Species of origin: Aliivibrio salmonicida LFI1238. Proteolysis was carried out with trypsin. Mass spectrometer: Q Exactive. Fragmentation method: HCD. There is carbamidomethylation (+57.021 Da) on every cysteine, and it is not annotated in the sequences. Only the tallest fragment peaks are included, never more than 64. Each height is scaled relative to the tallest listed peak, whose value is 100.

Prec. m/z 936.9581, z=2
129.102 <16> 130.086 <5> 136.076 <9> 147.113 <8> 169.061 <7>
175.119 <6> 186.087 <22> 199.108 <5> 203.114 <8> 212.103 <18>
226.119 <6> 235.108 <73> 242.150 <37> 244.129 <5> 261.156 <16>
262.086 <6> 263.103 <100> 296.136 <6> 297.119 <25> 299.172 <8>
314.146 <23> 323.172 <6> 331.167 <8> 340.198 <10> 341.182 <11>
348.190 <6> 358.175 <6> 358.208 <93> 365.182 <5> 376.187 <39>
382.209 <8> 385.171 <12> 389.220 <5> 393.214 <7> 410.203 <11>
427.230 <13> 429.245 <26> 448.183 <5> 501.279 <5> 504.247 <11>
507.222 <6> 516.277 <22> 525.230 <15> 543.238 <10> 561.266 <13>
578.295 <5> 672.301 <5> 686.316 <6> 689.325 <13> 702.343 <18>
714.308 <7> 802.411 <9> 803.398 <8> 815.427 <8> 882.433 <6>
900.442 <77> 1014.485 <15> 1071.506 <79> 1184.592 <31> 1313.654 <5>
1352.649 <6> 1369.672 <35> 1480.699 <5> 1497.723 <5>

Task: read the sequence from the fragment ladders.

The precursor at m/z 936.9581 with charge 2+ has a neutral mass of 1871.902 Da.

y ladder, read from the C-terminal end, beginning with water plus a proton (19.018):
y1 147.113: +128.095 = K
y2 261.156: +114.043 = N
y3 358.208: +97.052 = P
y4 429.245: +71.037 = A
y5 516.277: +87.032 = S
y ion 702.343: +186.066 = a gap that fits W, or A + D, or E + G (order open)
y ion 900.442: +198.099 = a gap that fits P + T (order open)
y ion 1014.485: +114.043 = N
y ion 1071.506: +57.021 = G
y ion 1184.592: +113.086 = L/I
y ion 1369.672: +185.080 = a gap that fits A + N, or G + Q (order open)
y ion 1497.723: +128.051 = Q
Difference between MH+ and the last y ion: 375.19 = residues left unassigned

b ladder as read from the N-terminus, with a proton (1.007) as the base:
b2 263.103: +262.096 = a gap that fits D + F, or M + M (order open)
b3 376.187: +113.084 = L/I
b4 504.247: +128.060 = Q
b5 561.266: +57.019 = G
b6 689.325: +128.059 = Q
b7 802.411: +113.086 = L/I

So far the sequence reads <262.096>LQGQLGN<198.099><186.066>SAPNK, with masses in place of the unread parts. Leu and Ile weigh the same, so both are written L.

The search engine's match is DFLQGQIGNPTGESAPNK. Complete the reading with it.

262.096 = DF (calculated 262.095)
198.099 = PT (calculated 198.100)
186.066 = GE (calculated 186.064)
Peptide mass: 1871.901 Da (calculated).

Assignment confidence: very high
Peaks accounted for: 129.102 is y1-H2O, 130.086 is y1-NH3, 147.113 is y1, 186.087 is int QG, 199.108 is int PT, 212.103 is int NP, 235.108 is a2, 242.150 is int LQ, 244.129 is y2-NH3, 261.156 is y2, 263.103 is b2, 299.172 is int LQG, 314.146 is int QGQ, 340.198 is y3-H2O, 341.182 is y3-NH3, 348.190 is a3, 358.175 is b3-H2O, 358.208 is y3, 376.187 is b3, 382.209 is int IGNP, 385.171 is int PTGE, 389.220 is int FLQ, 427.230 is int LQGQ, 429.245 is y4, 504.247 is b4, 516.277 is y5, 543.238 is int PTGESA, 561.266 is b5, 672.301 is b6-NH3, 689.325 is b6, 702.343 is y7, 802.411 is b7, 882.433 is y9-H2O, 900.442 is y9, 1014.485 is y10, 1071.506 is y11, 1184.592 is y12, 1352.649 is y14-NH3, 1369.672 is y14, 1480.699 is y15-NH3, 1497.723 is y15